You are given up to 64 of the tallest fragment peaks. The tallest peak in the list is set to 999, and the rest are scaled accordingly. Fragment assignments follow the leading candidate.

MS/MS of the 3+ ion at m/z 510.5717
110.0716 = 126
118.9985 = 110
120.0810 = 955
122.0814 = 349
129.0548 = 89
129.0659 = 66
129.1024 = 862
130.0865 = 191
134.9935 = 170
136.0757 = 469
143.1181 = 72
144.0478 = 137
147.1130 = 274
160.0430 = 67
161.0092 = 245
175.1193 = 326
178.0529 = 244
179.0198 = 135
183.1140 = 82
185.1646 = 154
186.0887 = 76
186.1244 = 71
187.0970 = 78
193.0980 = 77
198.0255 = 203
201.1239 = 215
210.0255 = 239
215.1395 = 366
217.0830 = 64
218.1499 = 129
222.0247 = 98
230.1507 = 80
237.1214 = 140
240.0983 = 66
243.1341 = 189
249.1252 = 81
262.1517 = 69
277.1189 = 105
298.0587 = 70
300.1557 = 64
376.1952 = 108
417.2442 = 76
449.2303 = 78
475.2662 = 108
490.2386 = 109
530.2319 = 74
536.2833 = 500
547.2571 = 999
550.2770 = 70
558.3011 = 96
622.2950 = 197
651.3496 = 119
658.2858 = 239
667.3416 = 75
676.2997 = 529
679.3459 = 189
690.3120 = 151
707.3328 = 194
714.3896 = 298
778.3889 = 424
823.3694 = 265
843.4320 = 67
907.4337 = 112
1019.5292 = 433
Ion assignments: 175.12 y1 +R, 262.15 y2 +S, 376.20 y3 +N, 490.24 y4 +N, 547.26 y5 +G, 676.30 y6 +E, 823.37 y7 +F, 230.15 b2 +TK, 707.33 b6, 530.23 y5-NH3, 658.29 y6-H2O, 690.31 b6-NH3, 679.35 a6, 120.08 immonium F, 136.08 immonium Y
Leading candidate: TKEQGYFEGNNSR
Estimated probability: 98%
Molecular formula: C64H96N20O24; Calculated mass: 1528.6906 Da; Mass error: +1.7 ppm; Bond coverage: 8 of 12; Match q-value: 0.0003; Protein match: Mitochondrial inner membrane m-AAA protease component YTA12 (YTA12, P40341); Protein positions: 140-152; Organism: Saccharomyces cerevisiae

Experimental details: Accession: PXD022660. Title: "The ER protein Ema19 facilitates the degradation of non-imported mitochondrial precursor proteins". Species in the dataset: Chlamydomonas reinhardtii and Saccharomyces cerevisiae. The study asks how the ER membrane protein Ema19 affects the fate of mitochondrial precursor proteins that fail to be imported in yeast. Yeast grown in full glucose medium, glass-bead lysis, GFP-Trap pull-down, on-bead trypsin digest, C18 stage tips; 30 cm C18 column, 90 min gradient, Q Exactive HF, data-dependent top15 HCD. Proteins were subjected to digestion with trypsin. Spectrometer: Q Exactive HF. Multiply charged fragments may be listed at their singly charged m/z, since the data were charge-deconvoluted.